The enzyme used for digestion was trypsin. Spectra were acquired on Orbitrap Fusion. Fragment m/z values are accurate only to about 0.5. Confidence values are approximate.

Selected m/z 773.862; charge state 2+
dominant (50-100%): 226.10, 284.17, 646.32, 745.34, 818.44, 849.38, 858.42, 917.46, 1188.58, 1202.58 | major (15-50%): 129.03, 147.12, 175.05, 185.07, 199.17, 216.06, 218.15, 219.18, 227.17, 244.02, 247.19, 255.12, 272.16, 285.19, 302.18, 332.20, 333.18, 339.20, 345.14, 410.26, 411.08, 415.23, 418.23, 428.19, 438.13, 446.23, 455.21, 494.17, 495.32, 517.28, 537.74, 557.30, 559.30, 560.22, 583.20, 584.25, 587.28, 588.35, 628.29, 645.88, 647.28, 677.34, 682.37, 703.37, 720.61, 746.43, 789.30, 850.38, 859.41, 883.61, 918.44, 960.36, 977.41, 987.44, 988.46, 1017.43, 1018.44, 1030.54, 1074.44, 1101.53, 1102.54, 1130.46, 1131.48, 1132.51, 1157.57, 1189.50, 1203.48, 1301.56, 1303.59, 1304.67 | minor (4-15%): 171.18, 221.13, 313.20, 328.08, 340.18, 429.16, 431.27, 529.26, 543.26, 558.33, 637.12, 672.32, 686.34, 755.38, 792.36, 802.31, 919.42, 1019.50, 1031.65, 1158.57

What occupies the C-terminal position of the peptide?
Arginine (R)

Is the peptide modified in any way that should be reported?
No, nothing to report.

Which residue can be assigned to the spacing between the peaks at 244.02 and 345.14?
Gap of 101.12 observed, consistent with residue mass 101.05 for threonine (T).

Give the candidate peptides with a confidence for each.
NETTNELVENMPR (prob. 99%)

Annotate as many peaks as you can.
175.05 is y1; 216.06 is a2; 226.10 is b2-H2O; 244.02 is b2; 255.12 is y2-NH3; 272.16 is y2; 328.08 is b3-NH3; 345.14 is b3; 418.23 is a4; 428.19 is b4-H2O; 446.23 is b4; 494.17 is y8²⁺; 517.28 is y4; 543.26 is b5-NH3; 560.22 is b5; 628.29 is y5-H2O; 646.32 is y5; 647.28 is y5 isotope; 672.32 is b6-NH3; 745.34 is y6; 746.43 is y6 isotope; 802.31 is b7; 858.42 is y7; 859.41 is y7 isotope; 987.44 is y8; 988.46 is y8 isotope; 1030.54 is b9; 1031.65 is b9 isotope; 1101.53 is y9; 1102.54 is y9 isotope; 1202.58 is y10; 1203.48 is y10 isotope; 1303.59 is y11; 1304.67 is y11 isotope

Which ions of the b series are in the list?
b2, b3, b4, b5, b7 and b9.